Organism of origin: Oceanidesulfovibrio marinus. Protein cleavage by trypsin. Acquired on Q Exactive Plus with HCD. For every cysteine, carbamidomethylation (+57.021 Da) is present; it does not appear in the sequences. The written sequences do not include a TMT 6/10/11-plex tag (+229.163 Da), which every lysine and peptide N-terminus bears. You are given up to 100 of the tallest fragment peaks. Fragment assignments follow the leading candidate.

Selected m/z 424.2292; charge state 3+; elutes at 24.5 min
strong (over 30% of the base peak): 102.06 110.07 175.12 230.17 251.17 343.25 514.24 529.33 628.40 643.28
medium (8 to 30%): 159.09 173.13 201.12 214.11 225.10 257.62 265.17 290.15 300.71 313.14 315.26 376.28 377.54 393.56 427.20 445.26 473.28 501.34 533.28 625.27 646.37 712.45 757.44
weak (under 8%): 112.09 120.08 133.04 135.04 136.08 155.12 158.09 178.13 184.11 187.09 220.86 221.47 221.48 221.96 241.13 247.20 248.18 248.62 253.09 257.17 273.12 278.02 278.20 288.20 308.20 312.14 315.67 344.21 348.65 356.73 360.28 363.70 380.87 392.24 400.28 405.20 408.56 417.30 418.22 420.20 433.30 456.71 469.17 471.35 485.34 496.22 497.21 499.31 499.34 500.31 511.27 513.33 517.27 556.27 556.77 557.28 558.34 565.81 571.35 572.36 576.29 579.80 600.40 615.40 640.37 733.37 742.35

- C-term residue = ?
  Arginine, R.

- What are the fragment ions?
  529.33: b2 | 343.25: b1 | 175.12: y1 | 514.24: y4 | 643.28: y5 | 110.07: imm(H) | 628.40: b3 | 102.06: imm(E) | 230.17: intact tag | 159.09: imm(W) | 257.62: y4²⁺ | 214.11: y3²⁺ | 427.20: y3 | 625.27: y5-H2O | 290.15: y2 | 757.44: b4 | 313.14: y5-H2O²⁺ | 315.26: a1 | 501.34: a2 | 225.10: internal SH | 418.22: parent-H2O³⁺ | 600.40: a3 | 742.35: y6 | 158.09: y1-NH3 | 112.09: imm(R-NH3) | 496.22: y4-H2O | 497.21: y4-NH3 | 273.12: y2-NH3 | 253.09: internal HD | 248.62: y4-H2O²⁺ | 469.17: internal ESHD

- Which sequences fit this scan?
  LWVESHDR (confident)